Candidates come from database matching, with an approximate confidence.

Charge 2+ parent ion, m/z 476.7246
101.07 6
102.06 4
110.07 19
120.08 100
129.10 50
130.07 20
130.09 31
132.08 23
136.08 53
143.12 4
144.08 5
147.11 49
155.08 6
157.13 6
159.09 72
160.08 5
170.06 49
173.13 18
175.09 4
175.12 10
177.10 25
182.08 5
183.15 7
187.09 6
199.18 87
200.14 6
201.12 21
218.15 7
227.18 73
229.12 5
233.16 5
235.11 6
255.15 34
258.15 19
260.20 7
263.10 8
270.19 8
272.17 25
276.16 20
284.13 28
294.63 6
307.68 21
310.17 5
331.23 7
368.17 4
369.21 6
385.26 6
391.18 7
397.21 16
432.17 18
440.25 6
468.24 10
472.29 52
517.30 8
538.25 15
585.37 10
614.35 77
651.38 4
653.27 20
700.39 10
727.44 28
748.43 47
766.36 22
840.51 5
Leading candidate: WLDFDEK
Certainty: 99%
PTMs: none
Precursor error: +0.9 ppm
Intensity explained: 32%
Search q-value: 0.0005
Source protein: Kelch-like protein 31 (klhl31, Q6Q7X9)
Order not fixed by the main ion series: none
Interpreted peaks: y1 at 147.11, y2 at 276.16, y3 at 391.18, y4 at 538.25, y5 at 653.27, y6 at 766.36, y1-H2O at 129.10, y1-NH3 at 130.09, y2-H2O at 258.15, a2 at 272.17, immonium E at 102.06, immonium F at 120.08, immonium W at 159.09

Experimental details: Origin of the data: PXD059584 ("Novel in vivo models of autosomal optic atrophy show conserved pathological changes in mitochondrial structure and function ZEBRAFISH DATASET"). Source species: Danio rerio. Sample conditions: material: larval heads. Proteolysis: trypsin. Instrument of acquisition: Q Exactive. Fragment m/z values are singly charged equivalents where a charge could be assigned, and as recorded otherwise.